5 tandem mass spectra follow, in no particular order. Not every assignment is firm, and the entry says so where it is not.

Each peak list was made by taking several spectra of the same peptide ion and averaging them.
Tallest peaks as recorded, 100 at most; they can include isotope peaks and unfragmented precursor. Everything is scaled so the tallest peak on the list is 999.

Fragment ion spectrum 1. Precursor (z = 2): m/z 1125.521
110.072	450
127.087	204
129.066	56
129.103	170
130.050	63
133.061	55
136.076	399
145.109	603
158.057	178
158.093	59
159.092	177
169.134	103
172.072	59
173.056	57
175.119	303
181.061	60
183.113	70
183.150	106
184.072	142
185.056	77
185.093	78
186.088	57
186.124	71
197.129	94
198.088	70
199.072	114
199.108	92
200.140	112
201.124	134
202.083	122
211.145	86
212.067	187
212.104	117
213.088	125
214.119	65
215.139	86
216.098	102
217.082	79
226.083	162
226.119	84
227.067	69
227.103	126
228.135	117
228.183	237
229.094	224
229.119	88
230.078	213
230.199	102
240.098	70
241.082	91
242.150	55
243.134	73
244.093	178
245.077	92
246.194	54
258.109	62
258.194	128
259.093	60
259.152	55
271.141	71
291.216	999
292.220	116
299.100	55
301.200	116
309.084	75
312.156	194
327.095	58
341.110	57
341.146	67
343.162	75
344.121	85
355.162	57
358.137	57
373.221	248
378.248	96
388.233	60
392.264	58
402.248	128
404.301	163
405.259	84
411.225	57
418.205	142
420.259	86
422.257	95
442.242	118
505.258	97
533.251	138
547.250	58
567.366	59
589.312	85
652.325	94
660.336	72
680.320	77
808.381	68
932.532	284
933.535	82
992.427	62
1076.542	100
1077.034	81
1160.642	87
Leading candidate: [+144.1021]-IDC[+57.0215]FQS[+79.9663]DIDK[+144.1021]LENER, 99%
Chemical formula: C86[13C]6H149N24[15N]2O35PS | Backbone bonds with an ion: 11 of 14 | Order taken from the database: S6-D7, I8-D9, N13-E14
Fragment annotation:
175.12: y1 +R
418.21: y3 +NE
547.25: y4 +E
660.34: y5 +L
932.53: y6 +K[+144.1021]
1160.64: y8 +ID
258.19: b1 +[+144.1021]-I
373.22: b2 +D
533.25: b3 +C[+57.0215]
680.32: b4 +F
808.38: b5 +Q
158.09: y1-NH3
992.43: b7-H3PO4
230.20: a1
505.26: a3
652.33: a4
1076.54: prec-H3PO4²⁺
145.11: intact tag
933.54: y6 13C
1077.03: prec-H3PO4²⁺ 13C

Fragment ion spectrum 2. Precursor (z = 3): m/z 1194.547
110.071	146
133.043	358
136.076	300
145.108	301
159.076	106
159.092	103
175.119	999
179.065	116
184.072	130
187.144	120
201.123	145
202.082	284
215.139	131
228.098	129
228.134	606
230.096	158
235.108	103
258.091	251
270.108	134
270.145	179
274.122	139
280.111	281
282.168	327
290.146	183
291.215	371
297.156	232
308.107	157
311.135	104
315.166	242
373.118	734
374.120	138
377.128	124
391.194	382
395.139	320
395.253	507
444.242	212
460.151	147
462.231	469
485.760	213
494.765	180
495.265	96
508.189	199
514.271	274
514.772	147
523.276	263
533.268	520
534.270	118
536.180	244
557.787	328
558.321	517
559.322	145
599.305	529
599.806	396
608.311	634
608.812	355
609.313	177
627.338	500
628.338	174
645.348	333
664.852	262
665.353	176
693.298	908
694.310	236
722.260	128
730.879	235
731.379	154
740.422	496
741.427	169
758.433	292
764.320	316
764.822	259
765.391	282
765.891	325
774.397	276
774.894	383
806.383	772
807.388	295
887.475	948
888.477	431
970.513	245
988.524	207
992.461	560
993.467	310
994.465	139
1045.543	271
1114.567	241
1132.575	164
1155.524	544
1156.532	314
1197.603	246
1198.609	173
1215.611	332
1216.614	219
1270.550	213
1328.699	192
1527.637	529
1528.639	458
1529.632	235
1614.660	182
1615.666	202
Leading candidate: [+144.1021]-HLYSLETGSTINSLC[+57.0215]FSPC[+57.0215]DYWLC[+57.0215]AATDR, 99%
Chemical formula: C153[13C]3H233N40[15N]O50S3 | Backbone bonds with an ion: 23 of 28 | Order taken from the database: T10-N12, L14-F16, P18-C19
Fragment annotation:
175.12: y1 +R
290.15: y2 +D
391.19: y3 +T
462.23: y4 +A
533.27: y5 +A
693.30: y6 +C[+57.0215]
806.38: y7 +L
992.46: y8 +W
1155.52: y9 +Y
1270.55: y10 +D
1527.64: y12 +PC[+57.0215]
764.32: y12²⁺
1614.66: y13 +S
282.17: b1 +[+144.1021]-H
395.25: b2 +L
558.32: b3 +Y
645.35: b4 +S
758.43: b5 +L
887.48: b6 +E
444.24: b6²⁺
988.52: b7 +T
494.77: b7²⁺
1045.54: b8 +G
523.28: b8²⁺
1132.58: b9 +S
730.88: b12²⁺ +TIN
774.40: b13²⁺ +S
627.34: b4-H2O
740.42: b5-H2O
970.51: b7-H2O
485.76: b7-H2O²⁺
514.27: b8-H2O²⁺
1114.57: b9-H2O
557.79: b9-H2O²⁺
1215.61: b10-H2O
608.31: b10-H2O²⁺
1328.70: b11-H2O
664.85: b11-H2O²⁺
765.39: b13-H2O²⁺
159.08: int TG
184.07: int NS-H2O
187.14: int TI-CO
201.12: int SL
202.08: int NS
215.14: int TI
228.13: int IN
230.10: int PC[+57.0215]-CO
235.11: int FS
258.09: int PC[+57.0215]
274.12: int LC[+57.0215]
280.11: int C[+57.0215]F-CO
297.16: int INS-H2O
308.11: int C[+57.0215]F
315.17: int INS
373.12: int PC[+57.0215]D
377.13: int C[+57.0215]FS-H2O
395.14: int C[+57.0215]FS
460.15: int SPC[+57.0215]D
536.18: int PC[+57.0215]DY
722.26: int PC[+57.0215]DYW
110.07: H immonium
133.04: C(cam) immonium
136.08: Y immonium
159.09: W immonium
145.11: intact tag
374.12: int PC[+57.0215]D 13C
495.27: b7²⁺ 13C
514.77: b8-H2O²⁺ 13C
534.27: y5 13C
559.32: b3 13C
608.81: b10-H2O²⁺ 13C
609.31: b10-H2O²⁺ 13C2
628.34: b4-H2O 13C
665.35: b11-H2O²⁺ 13C
694.31: y6 13C
731.38: b12²⁺ 13C
741.43: b5-H2O 13C
764.82: y12²⁺ 13C
765.89: b13-H2O²⁺ 13C
774.89: b13²⁺ 13C
807.39: y7 13C
888.48: b6 13C
993.47: y8 13C
994.47: y8 13C2
1156.53: y9 13C
1216.61: b10-H2O 13C
1528.64: y12 13C
1529.63: y12 13C2
1615.67: y13 13C

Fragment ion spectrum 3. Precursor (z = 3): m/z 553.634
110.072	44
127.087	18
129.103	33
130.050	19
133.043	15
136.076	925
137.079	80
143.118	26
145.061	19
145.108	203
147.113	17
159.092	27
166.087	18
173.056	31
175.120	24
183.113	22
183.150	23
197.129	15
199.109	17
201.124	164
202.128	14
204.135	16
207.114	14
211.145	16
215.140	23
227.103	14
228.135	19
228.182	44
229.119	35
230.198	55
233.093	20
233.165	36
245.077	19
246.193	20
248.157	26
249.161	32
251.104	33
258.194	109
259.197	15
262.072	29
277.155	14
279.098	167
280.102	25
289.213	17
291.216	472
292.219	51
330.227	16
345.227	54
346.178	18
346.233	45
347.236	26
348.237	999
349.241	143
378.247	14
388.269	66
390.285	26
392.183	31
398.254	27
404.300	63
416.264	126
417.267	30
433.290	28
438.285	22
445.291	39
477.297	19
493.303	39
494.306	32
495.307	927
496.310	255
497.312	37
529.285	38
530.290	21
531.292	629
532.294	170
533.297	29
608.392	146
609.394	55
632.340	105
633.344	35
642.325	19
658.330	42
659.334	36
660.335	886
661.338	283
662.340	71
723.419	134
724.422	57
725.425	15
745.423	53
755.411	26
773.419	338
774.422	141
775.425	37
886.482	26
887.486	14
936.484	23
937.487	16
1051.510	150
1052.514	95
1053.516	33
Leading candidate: [+144.1021]-ISADELYDIFGK[+144.1021], 99%
Chemical formula: C71[13C]6H119N15[15N]2O23 | Backbone bonds with an ion: 11 of 11 | Order taken from the database: none
Fragment annotation:
291.22: y1 +K[+144.1021]
348.24: y2 +G
495.31: y3 +F
248.16: y3²⁺
608.39: y4 +I
723.42: y5 +D
886.48: y6 +Y
258.19: b1 +[+144.1021]-I
345.23: b2 +S
416.26: b3 +A
531.29: b4 +D
660.34: b5 +E
773.42: b6 +L
936.48: b7 +Y
1051.51: b8 +D
330.23: y2-H2O
477.30: y3-H2O
398.25: b3-H2O
642.33: b5-H2O
755.41: b6-H2O
230.20: a1
388.27: a3
632.34: a5
745.42: a6
201.12: int DI-CO
229.12: int DI
245.08: int DE
249.16: int LY-CO
251.10: int YD-CO
277.16: int LY
279.10: int YD
392.18: int LYD
136.08: Y immonium
145.11: intact tag
137.08: Y immonium 13C
202.13: int DI-CO 13C
259.20: b1 13C
280.10: int YD 13C
292.22: y1 13C
349.24: y2 13C
417.27: b3 13C
496.31: y3 13C
497.31: y3 13C2
532.29: b4 13C
533.30: b4 13C2
609.39: y4 13C
633.34: a5 13C
661.34: b5 13C
662.34: b5 13C2
724.42: y5 13C
725.43: y5 13C2
774.42: b6 13C
775.43: b6 13C2
887.49: y6 13C
937.49: b7 13C
1052.51: b8 13C
1053.52: b8 13C2

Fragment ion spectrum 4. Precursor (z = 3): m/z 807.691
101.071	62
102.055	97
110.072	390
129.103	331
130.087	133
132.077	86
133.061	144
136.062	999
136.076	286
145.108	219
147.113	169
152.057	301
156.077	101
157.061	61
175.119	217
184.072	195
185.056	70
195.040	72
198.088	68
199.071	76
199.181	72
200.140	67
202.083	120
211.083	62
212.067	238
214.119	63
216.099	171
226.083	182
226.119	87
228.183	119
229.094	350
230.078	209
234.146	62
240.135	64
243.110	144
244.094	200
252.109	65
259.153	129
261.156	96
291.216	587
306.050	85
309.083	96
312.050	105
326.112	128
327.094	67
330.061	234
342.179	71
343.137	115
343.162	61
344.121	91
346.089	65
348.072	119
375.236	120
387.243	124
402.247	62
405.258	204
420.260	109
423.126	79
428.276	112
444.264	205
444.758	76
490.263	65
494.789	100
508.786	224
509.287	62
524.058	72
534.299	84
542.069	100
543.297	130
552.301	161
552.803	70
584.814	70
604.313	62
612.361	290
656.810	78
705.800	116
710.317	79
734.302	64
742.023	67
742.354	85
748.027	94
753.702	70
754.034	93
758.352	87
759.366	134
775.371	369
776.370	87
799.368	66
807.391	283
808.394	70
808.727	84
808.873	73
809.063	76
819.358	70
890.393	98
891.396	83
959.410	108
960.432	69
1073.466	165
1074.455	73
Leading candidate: [+144.1021]-LK[+144.1021]NENES[+79.9663]M[+15.9949]NSDGNNDVTR, 50%; or [+144.1021]-LK[+144.1021]NENESM[+15.9949]NS[+79.9663]DGNNDVTR, 45%
The site of the modification is ambiguous.
Fragment annotation under the best match:
175.12: y1 +R
375.24: y3 +VT
490.26: y4 +D
775.37: y7 +GNN
890.39: y8 +D
387.24: b4²⁺
444.26: b5²⁺ +N
508.79: b6²⁺ +E
1073.47: b16²⁺
758.35: y7-NH3
1074.46: y10-NH3
543.30: b7-H3PO4²⁺
102.06: E immonium
145.11: intact tag
444.76: b5²⁺ 13C
509.29: b6²⁺ 13C
776.37: y7 13C
891.40: y8 13C

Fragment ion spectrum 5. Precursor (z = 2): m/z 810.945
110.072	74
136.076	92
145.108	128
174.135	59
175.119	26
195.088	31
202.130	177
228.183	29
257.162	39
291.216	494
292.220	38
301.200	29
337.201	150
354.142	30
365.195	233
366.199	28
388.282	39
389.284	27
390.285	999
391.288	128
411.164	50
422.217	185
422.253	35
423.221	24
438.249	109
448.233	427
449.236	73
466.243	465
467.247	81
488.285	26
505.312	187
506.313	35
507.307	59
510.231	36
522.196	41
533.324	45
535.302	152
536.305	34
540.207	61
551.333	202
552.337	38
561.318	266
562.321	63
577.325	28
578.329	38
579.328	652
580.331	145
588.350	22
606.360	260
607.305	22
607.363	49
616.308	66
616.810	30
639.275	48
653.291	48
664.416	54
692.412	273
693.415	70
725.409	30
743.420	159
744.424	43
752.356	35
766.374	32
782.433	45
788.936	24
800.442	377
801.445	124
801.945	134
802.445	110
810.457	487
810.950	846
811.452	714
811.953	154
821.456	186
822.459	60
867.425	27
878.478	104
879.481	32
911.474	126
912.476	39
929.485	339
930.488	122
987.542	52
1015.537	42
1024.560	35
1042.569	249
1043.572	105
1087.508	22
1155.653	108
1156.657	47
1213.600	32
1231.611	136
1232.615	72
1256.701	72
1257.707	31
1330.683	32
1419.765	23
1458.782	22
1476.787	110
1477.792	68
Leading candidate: [+144.1021]-GYTLIEGHTDVK[+144.1021], 99%
Chemical formula: C67[13C]6H117N17[15N]2O22 | Backbone bonds with an ion: 11 of 11 | Source protein: Small ribosomal subunit protein eS1 (RPS3A, O97313) | Protein positions: 117-128 | Order taken from the database: none
Fragment annotation:
291.22: y1 +K[+144.1021]
390.29: y2 +V
505.31: y3 +D
606.36: y4 +T
743.42: y5 +H
800.44: y6 +G
929.49: y7 +E
1042.57: y8 +I
1155.65: y9 +L
578.33: y9²⁺
1256.70: y10 +T
1419.77: y11 +Y
202.13: b1 +[+144.1021]-G
365.20: b2 +Y
466.24: b3 +T
579.33: b4 +L
692.41: b5 +I
821.46: b6 +E
878.48: b7 +G
1015.54: b8 +H
1231.61: b10 +TD
616.31: b10²⁺
1330.68: b11 +V
488.29: y3-NH3
588.35: y4-H2O
725.41: y5-H2O
782.43: y6-H2O
911.47: y7-H2O
1024.56: y8-H2O
448.23: b3-H2O
561.32: b4-H2O
1213.60: b10-H2O
607.31: b10-H2O²⁺
174.14: a1
337.20: a2
438.25: a3
551.33: a4
664.42: a5
987.54: a8
801.95: prec-H2O²⁺
810.95: prec²⁺
195.09: int GH
354.14: int HTD
411.16: int GHTD
110.07: H immonium
136.08: Y immonium
145.11: intact tag
292.22: y1 13C
366.20: b2 13C
391.29: y2 13C
449.24: b3-H2O 13C
467.25: b3 13C
506.31: y3 13C
552.34: a4 13C
562.32: b4-H2O 13C
580.33: b4 13C
607.36: y4 13C
616.81: b10²⁺ 13C
693.42: b5 13C
744.42: y5 13C
801.45: y6 13C
802.45: prec-H2O²⁺ 13C
811.45: prec²⁺ 13C
811.95: prec²⁺ 13C2
822.46: b6 13C
879.48: b7 13C
912.48: y7-H2O 13C
930.49: y7 13C
1043.57: y8 13C
1156.66: y9 13C
1232.62: b10 13C
1257.71: y10 13C

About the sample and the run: Taxonomy: Plasmodium falciparum. The experiment used HCD for fragmentation.